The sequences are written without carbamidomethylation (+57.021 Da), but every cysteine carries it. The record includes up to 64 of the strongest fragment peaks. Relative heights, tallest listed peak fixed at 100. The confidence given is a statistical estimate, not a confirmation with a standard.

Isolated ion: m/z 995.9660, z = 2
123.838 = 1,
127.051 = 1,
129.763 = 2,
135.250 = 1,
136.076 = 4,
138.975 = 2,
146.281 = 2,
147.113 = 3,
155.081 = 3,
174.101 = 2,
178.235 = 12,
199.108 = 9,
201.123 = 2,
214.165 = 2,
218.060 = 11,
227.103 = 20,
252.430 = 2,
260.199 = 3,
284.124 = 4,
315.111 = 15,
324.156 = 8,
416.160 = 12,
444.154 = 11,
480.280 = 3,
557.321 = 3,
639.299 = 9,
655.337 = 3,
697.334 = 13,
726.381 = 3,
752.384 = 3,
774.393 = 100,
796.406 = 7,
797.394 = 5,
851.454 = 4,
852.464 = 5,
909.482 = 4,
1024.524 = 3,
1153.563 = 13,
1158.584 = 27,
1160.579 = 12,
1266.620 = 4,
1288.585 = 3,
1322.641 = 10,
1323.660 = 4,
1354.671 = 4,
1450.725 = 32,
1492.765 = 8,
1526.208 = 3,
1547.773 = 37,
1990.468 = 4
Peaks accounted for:
y1	147.113
y2	260.199
y4	480.280
y6	697.334
y7	796.406
y8	909.482
y9	1024.524
y10	1153.563
y11	1266.620
y13	1450.725
y14	1547.773
y14^2+	774.393
b2	218.060
b3	315.111
b4	444.154
a4	416.160
internal GP	155.081
internal PE-28	199.108
internal SI	201.123
internal PE	227.103
internal GPE	284.124
internal PEP	324.156
internal PPSIED	639.299
imm. Y	136.076
Best match: CGPEPPSIEDIVGCGYLK (99%)
Chemical formula: C86H135N21O29S2; Monoisotopic mass: 1989.9176 Da; Precursor mass error: -0.1 ppm; Explained intensity: 72%; Bonds covered: 13 of 17; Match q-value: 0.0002; Taxon: Trichoplusia ni; Precursor neutral mass: 1989.917 Da; Residues whose order the peaks leave open: C1-G2, P6-S7, G13-C14, G15-Y16

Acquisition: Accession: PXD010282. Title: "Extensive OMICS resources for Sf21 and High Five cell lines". Species listed for the study: Spodoptera frugiperda and Trichoplusia ni. Protein cleavage by trypsin. Processing: isotope clusters collapsed and converted to charge 1; other peaks left as measured.